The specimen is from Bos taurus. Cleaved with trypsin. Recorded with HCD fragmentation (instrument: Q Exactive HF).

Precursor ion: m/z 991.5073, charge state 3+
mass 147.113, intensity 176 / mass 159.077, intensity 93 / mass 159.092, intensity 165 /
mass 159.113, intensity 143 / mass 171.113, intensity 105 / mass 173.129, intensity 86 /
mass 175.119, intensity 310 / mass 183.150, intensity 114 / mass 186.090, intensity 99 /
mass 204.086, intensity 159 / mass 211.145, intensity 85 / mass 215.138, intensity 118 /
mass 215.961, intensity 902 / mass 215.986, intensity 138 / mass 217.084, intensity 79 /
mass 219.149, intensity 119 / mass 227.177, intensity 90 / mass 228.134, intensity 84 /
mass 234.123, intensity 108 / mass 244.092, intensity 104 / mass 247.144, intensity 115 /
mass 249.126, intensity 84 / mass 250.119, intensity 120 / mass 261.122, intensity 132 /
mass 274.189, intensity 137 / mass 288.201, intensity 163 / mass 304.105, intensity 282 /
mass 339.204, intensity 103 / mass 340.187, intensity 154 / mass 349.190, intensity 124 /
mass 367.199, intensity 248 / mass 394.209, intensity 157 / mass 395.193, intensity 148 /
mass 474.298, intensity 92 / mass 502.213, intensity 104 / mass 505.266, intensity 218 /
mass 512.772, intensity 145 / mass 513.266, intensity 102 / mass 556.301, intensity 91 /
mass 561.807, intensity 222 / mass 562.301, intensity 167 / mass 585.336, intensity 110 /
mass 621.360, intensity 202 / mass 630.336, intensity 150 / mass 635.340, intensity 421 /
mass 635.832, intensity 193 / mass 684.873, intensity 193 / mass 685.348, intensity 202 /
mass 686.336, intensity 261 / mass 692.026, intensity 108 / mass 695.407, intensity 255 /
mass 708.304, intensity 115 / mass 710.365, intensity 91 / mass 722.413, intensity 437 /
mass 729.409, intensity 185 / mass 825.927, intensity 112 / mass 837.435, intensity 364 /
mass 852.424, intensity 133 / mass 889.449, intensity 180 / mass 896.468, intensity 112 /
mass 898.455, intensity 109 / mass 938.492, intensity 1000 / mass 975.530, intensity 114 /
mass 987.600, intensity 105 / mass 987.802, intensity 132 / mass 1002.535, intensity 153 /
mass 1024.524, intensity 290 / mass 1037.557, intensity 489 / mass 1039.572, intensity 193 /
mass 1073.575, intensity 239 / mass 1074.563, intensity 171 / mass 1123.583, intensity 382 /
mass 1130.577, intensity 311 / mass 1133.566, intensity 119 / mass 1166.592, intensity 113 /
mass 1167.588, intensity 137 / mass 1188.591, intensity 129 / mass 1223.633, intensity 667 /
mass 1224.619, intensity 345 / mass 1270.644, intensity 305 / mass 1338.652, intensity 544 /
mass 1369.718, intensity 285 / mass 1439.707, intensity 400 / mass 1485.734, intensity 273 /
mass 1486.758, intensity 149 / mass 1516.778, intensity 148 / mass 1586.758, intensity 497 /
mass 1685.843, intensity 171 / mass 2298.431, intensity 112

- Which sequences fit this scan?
  QPSVPGHPLQVFVFTDGEVTDTFTVVR (high)

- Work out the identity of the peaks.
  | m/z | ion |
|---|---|
| 938.492 | y8 |
| 1223.633 | y11 |
| 1338.652 | y12 |
| 1586.758 | y14 |
| 1037.557 | y9 |
| 722.413 | y6 |
| 635.340 | b12-H2O 2+ |
| 1439.707 | y13 |
| 1123.583 | b11-NH3 |
| 837.435 | y7 |
| 175.119 | y1 |
| 1270.644 | b12-NH3 |
| 1024.524 | b10-NH3 |
| 1369.718 | b13-NH3 |
| 686.336 | b7-NH3 |
| 561.807 | b11-H2O 2+ |
| 621.360 | y5 |
| 685.348 | b7-H2O |
| 684.873 | b13-H2O 2+ |
| 635.832 | b12-NH3 2+ |
| 1685.843 | y15 |
| 562.301 | b11-NH3 2+ |
| 394.209 | b4-H2O |
| 630.336 | internal PGHPLQ |
| 1486.758 | precursor 2+ |
| 395.193 | b4-NH3 |
| 1516.778 | b14-NH3 |
| 512.772 | b10-NH3 2+ |
| 1167.588 | b22-H2O 2+ |
| 274.189 | y2 |
| 219.149 | internal VF-CO |
| 247.144 | internal VF |
| 183.150 | internal PL-CO |
| 1166.592 | y10 |
| 896.468 | b9-NH3 |
| 585.336 | internal PLQVF |
| 339.204 | internal PLQ |
| 474.298 | y4 |
| 211.145 | internal PL |
| 228.134 | internal QV |

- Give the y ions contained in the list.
  y1, y2, y4, y5, y6, y7, y8, y9, y10, y11, y12, y13, y14 and y15.

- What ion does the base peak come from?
  The peak at m/z 938.492 is assigned to y8, which represents the last 8 residues (TDTFTVVR), charge 1+.

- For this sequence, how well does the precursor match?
  A theoretical m/z of 991.5099 puts the error at -2.7 ppm.